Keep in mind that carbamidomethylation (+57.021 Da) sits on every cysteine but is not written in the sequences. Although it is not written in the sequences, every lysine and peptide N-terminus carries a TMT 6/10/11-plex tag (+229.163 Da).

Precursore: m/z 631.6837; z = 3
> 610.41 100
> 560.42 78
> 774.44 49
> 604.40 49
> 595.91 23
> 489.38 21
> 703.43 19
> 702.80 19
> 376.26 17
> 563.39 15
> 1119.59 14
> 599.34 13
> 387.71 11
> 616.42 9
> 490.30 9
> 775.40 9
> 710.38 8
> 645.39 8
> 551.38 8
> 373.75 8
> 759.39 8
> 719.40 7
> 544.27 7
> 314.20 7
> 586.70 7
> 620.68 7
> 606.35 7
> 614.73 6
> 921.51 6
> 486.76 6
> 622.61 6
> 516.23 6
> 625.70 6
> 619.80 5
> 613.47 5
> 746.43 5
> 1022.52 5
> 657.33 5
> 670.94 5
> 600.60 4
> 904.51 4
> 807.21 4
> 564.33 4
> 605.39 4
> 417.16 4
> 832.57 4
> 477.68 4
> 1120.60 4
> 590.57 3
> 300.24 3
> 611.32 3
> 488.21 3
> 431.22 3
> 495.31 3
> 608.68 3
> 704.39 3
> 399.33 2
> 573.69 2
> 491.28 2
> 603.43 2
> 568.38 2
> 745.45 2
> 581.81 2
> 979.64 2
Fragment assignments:
m/z 376.26: y1
m/z 489.38: y2
m/z 604.40: y3
m/z 703.43: y4
m/z 921.51: y5
m/z 1022.52: y6
m/z 1119.59: y7
m/z 560.42: y7²⁺
m/z 314.20: b3²⁺
m/z 774.44: b4
m/z 387.71: b4²⁺
m/z 486.76: b6²⁺
m/z 595.91: b7²⁺
m/z 645.39: b8²⁺
m/z 759.39: b10²⁺
m/z 599.34: a3
m/z 702.80: b9²⁺ or y9²⁺
m/z 605.39: y3+i
m/z 704.39: y4+i
m/z 775.40: b4+i
m/z 1120.60: y7+i
What it could be:
* IM[+15.9949]HFPTW[+31.9898]VDLK, 90%
Modifications: oxidation on M2 and dioxidation on W7
Elemental formula: C83[13C]8H139N17[15N]2O22S
Calculated monoisotopic mass: 1892.0272 Da
Taxon: Homo sapiens
Order taken from the database: I1-H3

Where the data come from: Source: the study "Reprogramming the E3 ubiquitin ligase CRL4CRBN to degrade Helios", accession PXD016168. Species sampled: Homo sapiens. Sample details: run type: fraction series; strain: Jurkat; material: cells; health: T-cell acute lymphoblastic leukemia cell line; time: 4 hours; tmt channels: vehicle (DMSO) x3, ALV1 1 µM, ALV2 1 µM; fraction: 2. The protein sample was treated with trypsin for digestion. Fragment spectra were generated by CID and measured on Orbitrap Fusion Lumos. Expect fragment mass errors of up to 0.5 m/z.